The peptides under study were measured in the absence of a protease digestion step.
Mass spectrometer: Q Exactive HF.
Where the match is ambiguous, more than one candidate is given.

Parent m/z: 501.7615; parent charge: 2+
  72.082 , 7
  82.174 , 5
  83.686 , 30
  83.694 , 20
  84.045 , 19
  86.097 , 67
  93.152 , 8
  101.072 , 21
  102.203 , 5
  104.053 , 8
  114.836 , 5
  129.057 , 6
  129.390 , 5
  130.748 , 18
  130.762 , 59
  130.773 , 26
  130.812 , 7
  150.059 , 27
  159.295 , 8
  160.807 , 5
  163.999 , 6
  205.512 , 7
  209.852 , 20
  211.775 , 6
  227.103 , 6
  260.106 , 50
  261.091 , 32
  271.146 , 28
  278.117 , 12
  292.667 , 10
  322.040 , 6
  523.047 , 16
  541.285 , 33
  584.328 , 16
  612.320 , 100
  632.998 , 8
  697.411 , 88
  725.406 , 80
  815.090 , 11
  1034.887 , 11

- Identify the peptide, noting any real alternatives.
  ARANQAIQM, probability 99%

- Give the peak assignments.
  b(6) 612.320; a(7) 697.411; b(7) 725.406; immonium L/I 86.097; y(2)-H2O 260.106; b(5) 541.285; y(2)-NH3 261.091; b(5)++ 271.146; y(1) 150.059; immonium Q 101.072; immonium Q-NH3 84.045; a(6) 584.328; y(2) 278.117; immonium M 104.053